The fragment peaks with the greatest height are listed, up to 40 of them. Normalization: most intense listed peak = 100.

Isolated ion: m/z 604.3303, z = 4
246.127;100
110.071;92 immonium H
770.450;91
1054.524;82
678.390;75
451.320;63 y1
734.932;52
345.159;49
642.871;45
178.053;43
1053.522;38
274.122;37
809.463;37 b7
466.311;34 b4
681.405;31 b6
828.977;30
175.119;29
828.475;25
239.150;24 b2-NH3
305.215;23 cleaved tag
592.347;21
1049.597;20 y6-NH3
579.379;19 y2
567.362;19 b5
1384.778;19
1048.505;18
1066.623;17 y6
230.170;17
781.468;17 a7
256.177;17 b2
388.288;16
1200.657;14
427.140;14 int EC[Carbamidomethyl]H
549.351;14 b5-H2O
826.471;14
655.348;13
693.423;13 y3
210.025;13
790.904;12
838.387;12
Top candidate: VRPITNQIEC[Carbamidomethyl]HPYLNQK[TMTpro] (confidence 0.99)
PTMs: carbamidomethylation on C10 and a TMTpro tag on K17 | Formula: C100[13C]7H173N29[15N]2O30S | Calculated monoisotopic mass: 2413.2861 Da | Error: +2.5 ppm | Intensity explained: 34% | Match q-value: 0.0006

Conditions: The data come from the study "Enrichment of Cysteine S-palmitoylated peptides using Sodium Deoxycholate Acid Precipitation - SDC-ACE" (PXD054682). Species listed for the study: Acyrthosiphon pisum and Mus musculus. Recorded for this sample: material: tissue membrane protein fraction (pooled TMT mix of six tissues); tmt channels: kidney, heart, brain, liver, brown adipose tissue, white adipose tissue (2 replicates each), tissue mixture; extract: SDC-ACE enriched de-palmitoylated peptides; method: TMTpro labelling, high pH RP fractionation, Orbitrap Exploris 480, HCD; fraction: high pH fraction 04. The protease used was trypsin. Fragmentation mode: HCD.